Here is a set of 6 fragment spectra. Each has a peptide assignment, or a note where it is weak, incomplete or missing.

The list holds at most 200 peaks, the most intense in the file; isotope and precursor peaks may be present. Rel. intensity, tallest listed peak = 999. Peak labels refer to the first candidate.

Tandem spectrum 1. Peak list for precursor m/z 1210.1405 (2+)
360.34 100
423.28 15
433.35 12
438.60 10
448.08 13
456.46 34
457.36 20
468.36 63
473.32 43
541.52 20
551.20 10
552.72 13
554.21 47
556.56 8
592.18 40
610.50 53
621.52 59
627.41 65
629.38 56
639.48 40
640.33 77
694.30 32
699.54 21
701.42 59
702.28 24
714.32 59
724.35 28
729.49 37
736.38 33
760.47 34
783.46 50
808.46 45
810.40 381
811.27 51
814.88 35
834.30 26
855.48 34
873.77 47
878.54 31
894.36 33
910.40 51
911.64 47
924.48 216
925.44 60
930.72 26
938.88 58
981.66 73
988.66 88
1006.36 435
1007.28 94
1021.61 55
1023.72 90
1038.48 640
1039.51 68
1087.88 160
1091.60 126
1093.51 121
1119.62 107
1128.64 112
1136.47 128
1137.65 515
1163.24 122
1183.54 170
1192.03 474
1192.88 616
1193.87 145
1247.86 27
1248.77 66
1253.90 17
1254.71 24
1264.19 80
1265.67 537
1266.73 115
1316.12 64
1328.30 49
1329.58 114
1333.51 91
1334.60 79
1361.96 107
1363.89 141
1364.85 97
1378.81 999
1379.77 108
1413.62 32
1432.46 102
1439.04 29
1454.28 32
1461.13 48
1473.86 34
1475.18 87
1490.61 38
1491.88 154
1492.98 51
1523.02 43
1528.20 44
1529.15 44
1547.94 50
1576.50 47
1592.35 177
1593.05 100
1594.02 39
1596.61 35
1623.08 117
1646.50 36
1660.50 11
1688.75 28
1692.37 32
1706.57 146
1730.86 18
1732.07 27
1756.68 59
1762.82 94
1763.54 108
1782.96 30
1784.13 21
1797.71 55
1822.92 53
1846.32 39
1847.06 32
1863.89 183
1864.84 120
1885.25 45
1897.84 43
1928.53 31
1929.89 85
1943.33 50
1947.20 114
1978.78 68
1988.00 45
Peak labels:
mz,ion
360.34,y3+
473.32,y4+
810.40,y6+
924.48,y7+
1038.48,y8+
1137.65,y9+
1265.67,y10+
1378.81,y11+
1491.88,y12+
1593.05,y13+
1863.89,y16+
714.32,b7+
1119.62,y9-H2O+
1473.86,y12-H2O+
1847.06,y16-NH3+
423.28,b4-H2O+
640.33,b6-NH3+
910.40,b9-H2O+
1363.89,b13-H2O+
1782.96,b16-NH3+
629.38,a6+
1254.71,a12+
811.27,y6+ M+1
925.44,y7+ M+1
1039.51,y8+ M+1
1266.73,y10+ M+1
1364.85,b13-H2O+ M+1
1379.77,y11+ M+1
1492.98,y12+ M+1
1594.02,y13+ M+1
1784.13,b16-NH3+ M+1
1864.84,y16+ M+1
Hits:
1. QLAQDTGLTILQVNNW[Trp->Kynurenin]FINAR - 0.85

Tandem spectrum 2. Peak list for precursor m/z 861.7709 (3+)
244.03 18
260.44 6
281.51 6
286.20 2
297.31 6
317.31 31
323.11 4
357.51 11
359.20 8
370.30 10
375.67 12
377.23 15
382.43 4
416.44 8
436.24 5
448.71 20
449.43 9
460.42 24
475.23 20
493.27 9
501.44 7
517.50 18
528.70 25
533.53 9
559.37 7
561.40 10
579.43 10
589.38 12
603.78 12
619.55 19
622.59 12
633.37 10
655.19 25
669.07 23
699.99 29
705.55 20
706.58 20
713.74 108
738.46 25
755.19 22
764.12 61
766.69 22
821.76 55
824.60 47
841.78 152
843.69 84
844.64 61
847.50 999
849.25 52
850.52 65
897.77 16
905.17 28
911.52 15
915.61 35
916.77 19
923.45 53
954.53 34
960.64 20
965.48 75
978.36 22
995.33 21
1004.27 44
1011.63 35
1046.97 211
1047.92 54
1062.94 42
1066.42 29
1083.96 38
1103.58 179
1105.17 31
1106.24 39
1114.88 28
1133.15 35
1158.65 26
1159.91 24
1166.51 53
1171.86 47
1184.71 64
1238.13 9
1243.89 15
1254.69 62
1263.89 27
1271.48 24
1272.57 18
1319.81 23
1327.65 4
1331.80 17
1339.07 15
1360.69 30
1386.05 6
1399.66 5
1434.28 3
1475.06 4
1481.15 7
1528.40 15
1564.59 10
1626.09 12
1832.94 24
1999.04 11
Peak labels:
mz,ion
317.31,y5++
954.53,y8+
1184.71,y10+
713.74,y12++
915.61,y16++
1046.97,y18++
1171.86,y20++
655.19,b5+
841.78,b7+
1158.65,b10+
1271.48,b11+
843.69,b15++
475.23,b4-NH3+
1105.17,b19-H2O++
1272.57,b11+ M+1
Hits:
1. [Delta:H(2)C(2)]-TNHIYVSSDDIKETGYTYILPK - 0.85

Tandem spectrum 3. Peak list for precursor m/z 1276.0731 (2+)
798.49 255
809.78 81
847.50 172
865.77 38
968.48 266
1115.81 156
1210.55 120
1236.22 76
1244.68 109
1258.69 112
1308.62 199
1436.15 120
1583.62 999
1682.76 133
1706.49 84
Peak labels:
mz,ion
1583.62,y14+
1682.76,y15+
798.49,b8+
968.48,b10+
1115.81,b11+
1244.68,b12+
1210.55,b23++
Hits:
1. [Delta:H(2)C(2)]-DKPSGDTAAVFEEGGDVDDLLDM[Oxidation]I - 0.30

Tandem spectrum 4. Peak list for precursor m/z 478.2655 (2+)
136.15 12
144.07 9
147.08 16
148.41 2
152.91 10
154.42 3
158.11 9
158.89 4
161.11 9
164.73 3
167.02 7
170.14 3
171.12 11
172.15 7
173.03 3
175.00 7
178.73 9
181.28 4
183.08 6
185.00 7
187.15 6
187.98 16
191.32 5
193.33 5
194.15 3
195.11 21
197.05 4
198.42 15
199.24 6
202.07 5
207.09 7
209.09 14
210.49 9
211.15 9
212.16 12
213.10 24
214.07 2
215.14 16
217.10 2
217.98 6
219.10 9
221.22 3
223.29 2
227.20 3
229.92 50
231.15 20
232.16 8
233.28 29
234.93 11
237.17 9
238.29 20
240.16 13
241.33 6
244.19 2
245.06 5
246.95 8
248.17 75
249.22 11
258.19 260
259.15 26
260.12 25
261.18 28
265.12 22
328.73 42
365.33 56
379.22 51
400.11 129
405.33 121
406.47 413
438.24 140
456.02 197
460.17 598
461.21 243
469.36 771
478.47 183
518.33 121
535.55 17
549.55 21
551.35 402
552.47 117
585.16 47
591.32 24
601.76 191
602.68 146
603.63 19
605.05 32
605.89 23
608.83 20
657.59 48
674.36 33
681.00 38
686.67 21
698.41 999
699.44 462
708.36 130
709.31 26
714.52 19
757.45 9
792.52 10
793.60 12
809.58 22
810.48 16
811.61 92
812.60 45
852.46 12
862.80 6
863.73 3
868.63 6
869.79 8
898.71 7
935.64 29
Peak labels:
mz,ion
248.17,y2+
438.24,y3+
551.35,y4+
698.41,y5+
811.61,y6+
406.47,y6++
258.19,b3+
405.33,b4+
518.33,b5+
708.36,b6+
809.58,b7+
469.36,prec-H2O++
552.47,y4+ M+1
699.44,y5+ M+1
709.31,b6+ M+1
812.60,y6+ M+1
Hits:
1. SGIFLW[Trp->Kynurenin]TK - 0.90

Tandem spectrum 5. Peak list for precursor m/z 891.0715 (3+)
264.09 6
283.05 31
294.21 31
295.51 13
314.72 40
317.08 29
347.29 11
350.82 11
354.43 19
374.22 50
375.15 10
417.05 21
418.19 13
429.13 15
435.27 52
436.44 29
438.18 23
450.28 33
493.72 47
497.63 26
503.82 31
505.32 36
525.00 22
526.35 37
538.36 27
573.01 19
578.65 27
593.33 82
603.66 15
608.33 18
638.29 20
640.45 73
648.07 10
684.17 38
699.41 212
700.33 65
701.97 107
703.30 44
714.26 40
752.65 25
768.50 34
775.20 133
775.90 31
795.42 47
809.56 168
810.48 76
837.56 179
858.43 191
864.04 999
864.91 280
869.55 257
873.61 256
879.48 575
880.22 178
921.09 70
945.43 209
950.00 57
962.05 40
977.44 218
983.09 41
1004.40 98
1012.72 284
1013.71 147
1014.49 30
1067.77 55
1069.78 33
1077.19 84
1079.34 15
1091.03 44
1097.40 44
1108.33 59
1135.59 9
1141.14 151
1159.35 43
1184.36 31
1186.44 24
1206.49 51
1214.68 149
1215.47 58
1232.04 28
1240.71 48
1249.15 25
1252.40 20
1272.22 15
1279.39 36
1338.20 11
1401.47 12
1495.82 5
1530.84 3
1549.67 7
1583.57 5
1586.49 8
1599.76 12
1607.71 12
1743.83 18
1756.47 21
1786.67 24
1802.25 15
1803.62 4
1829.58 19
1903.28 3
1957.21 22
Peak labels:
mz,ion
699.41,y6+
869.55,y8+
435.27,y8++
1069.78,y10+
977.44,y18++
1012.72,y19++
1141.14,y21++
1214.68,y22++
1249.15,b23++
795.42,y7-NH3+
374.22,b3-NH3+
864.04,b7-H2O+
375.15,b3-NH3+ M+1
864.91,b7-H2O+ M+1
Hits:
1. QDM[Oxidation]EQAM[Dioxidation]TSSEMANSLGLPALKDR - 0.45
2. QDMEQAM[Dioxidation]TSSEM[Oxidation]ANSLGLPALKDR - 0.30
3. QDM[Dioxidation]EQAMTSSEM[Oxidation]ANSLGLPALKDR - 0.10

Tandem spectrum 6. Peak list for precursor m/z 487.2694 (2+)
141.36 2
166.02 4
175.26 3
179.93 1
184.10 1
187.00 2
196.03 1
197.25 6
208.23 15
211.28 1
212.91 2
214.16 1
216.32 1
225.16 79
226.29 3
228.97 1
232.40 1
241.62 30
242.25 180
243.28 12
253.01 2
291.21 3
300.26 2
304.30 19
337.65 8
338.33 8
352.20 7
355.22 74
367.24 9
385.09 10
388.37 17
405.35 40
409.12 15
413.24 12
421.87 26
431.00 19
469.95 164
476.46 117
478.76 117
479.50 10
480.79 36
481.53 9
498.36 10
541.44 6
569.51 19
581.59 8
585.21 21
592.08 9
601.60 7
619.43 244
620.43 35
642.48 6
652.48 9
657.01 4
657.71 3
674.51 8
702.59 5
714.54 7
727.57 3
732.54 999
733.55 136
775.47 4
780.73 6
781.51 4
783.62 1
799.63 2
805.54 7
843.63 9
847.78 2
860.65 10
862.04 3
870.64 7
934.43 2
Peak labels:
mz,ion
405.35,y3+
476.46,y4+
619.43,y5+
732.54,y6+
242.25,b2+
355.22,b3+
421.87,y7-H2O++
225.16,b2-NH3+
620.43,y5+ M+1
733.55,y6+ M+1
Hits:
1. LQLE[Methyl]ATER - 0.90

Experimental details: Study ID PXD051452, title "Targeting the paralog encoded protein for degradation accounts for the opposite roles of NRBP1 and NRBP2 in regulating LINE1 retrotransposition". Source organism: Homo sapiens. The protein sample was treated with trypsin for digestion. Fragments were measured at unit resolution, so match them within 0.5 m/z.